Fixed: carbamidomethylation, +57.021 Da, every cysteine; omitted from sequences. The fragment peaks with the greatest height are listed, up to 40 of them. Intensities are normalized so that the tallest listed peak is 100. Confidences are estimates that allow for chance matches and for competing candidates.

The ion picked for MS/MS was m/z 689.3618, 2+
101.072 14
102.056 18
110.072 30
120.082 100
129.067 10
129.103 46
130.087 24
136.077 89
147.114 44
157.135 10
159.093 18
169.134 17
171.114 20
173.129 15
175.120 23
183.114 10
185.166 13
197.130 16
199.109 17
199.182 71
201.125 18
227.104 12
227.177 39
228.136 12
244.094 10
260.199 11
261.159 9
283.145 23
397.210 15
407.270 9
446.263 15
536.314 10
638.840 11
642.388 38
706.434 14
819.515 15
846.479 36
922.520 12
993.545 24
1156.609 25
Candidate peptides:
1. TPEQCILEFLK [confident, 99%]
Elemental formula: C62H100N14O19S
Calculated mass: 1376.7010 Da
Precursor error: +5.8 ppm
Bond coverage: 7 of 10
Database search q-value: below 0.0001
Source protein: Uncharacterized protein (CAALFM_C204620WA, A0A1D8PH73)
Residues: 664-674
Precursor neutral mass: 1376.709 Da
Order not shown by the fragments: E3-Q4, C5-L7
Fragment matches: 101.072 (imm. Q) | 102.056 (imm. E) | 120.082 (imm. F) | 129.103 (y_1-H2O) | 130.087 (y_1-NH3) | 147.114 (y_1) | 171.114 (a_2) | 199.109 (b_2) | 260.199 (y_2) | 407.270 (y_3) | 536.314 (y_4) | 638.840 (y_10++) | 922.520 (y_7)

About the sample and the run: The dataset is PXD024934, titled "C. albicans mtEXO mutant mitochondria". In terms of species, the sample is from Candida albicans. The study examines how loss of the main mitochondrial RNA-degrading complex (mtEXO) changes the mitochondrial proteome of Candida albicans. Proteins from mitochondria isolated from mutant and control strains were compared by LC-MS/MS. Recorded for this sample: material: isolated mitochondria; extract: FASP trypsin digest. The protease used was trypsin. How were the spectra acquired? On LTQ Orbitrap Elite, using HCD.